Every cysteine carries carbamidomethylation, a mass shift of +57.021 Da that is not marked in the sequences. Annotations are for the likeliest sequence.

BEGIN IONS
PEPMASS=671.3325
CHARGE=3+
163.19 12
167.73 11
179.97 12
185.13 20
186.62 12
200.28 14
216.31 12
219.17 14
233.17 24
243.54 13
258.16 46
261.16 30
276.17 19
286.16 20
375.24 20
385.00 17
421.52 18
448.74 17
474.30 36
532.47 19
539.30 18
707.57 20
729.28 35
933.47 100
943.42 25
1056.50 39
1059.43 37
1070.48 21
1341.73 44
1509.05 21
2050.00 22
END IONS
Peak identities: y2 +TR at 276.17, y3 +V at 375.24, y4 +V at 474.30, y8 at 933.47, b2 +LF at 261.16, y2-18 at 258.16, a2 at 233.17
Proposed sequence: LFDDSTVTTVDESQVVTR (90%)
Calculated monoisotopic mass: 2010.9746 Da | Protein: Ubiquitin carboxyl-terminal hydrolase 19 (Usp19, Q3UJD6) | Organism: Mus musculus | Neutral mass: 2010.976 Da | Order not fixed by the main ion series: L1-F2, D3-V10, D11-Q14, T17-R18

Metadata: Sample from Mus musculus. Conditions of this sample: material: RNA pull-down eluate from differentiated neuronal cell lysate; extract: desthiobiotinylated RNA affinity purification. The peptides come from proteins digested with trypsin. Spectrometer: Q Exactive HF. Note that fragments of known charge are reported as if singly charged.